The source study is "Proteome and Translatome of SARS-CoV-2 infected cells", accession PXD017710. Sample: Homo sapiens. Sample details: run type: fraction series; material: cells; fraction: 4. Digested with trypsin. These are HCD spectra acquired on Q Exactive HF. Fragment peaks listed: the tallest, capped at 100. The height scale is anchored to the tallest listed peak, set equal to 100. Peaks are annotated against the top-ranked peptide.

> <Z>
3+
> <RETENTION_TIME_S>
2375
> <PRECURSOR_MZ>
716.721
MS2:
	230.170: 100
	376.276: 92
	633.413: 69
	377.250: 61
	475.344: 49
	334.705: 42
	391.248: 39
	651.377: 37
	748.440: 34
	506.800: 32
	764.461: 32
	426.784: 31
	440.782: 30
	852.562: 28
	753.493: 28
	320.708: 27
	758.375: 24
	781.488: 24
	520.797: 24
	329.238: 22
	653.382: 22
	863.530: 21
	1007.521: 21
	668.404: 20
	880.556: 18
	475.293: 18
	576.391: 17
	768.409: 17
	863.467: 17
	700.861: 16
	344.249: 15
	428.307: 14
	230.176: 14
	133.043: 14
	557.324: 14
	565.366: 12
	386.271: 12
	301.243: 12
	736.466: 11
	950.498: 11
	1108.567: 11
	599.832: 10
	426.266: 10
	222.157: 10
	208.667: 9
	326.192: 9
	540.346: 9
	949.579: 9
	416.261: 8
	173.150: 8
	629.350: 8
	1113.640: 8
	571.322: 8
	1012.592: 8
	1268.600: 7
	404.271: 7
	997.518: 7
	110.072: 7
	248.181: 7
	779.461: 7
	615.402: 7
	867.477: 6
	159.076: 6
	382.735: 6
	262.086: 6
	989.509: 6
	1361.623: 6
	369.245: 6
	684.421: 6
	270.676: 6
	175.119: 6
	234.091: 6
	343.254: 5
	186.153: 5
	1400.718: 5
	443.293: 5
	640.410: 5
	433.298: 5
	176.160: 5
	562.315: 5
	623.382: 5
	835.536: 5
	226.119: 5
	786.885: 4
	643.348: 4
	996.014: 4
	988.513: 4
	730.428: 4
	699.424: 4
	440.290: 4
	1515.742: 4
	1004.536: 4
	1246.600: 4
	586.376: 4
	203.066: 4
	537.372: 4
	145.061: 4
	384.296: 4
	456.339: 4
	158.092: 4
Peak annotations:
133.043,immonium C(cam)
145.061,internal-GS
159.076,internal-TG
203.066,internal-SD
226.119,internal-PQ
230.170,intact tag
234.091,internal-C[Carbamidomethyl]T-CO
262.086,internal-C[Carbamidomethyl]T
270.676,b3^2+
326.192,b4-NH3^2+
334.705,b4^2+
376.276,y1
382.735,b5-NH3^2+
386.271,b1
391.248,b5^2+
426.266,b2-NH3
440.782,b6^2+
443.293,b2
475.344,y2
520.797,b7^2+
540.346,b3
562.315,b8-H2O^2+
571.322,b8^2+
576.391,y3
599.832,b9^2+
615.402,y4-H2O
633.413,y4
640.410,a4
643.348,b10^2+
651.377,b4-NH3
668.404,b4
700.861,b11^2+
730.428,y5-H2O
748.440,y5
753.493,a5
758.375,b12^2+
764.461,b5-NH3
781.488,b5
786.885,b13^2+
852.562,a6
863.467,y6
863.530,b6-NH3
880.556,b6
950.498,y7
989.509,y8-H2O
1007.521,y8
1108.567,y9
1268.600,y10
1400.718,b11
1515.742,b12
Assignment: [TMT6plex]-RGPQLVC[Carbamidomethyl]TGSDDGTVK[TMT6plex]
Match confidence: very high, 99%
PTMs: a TMT 6/10/11-plex tag on the N-terminus, carbamidomethylation on C7 and a TMT 6/10/11-plex tag on K16 | Chemical formula: C84[13C]8H156N24[15N]2O30S | Theoretical neutral mass: 2147.1410 Da | Backbone bonds with an ion: 15 of 15 | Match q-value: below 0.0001 | Protein: U5 small nuclear ribonucleoprotein 40 kDa protein (SNRNP40, Q96DI7) | Residues: 162-177 | Protein's organism: Homo sapiens | Neutral mass: 2147.141 Da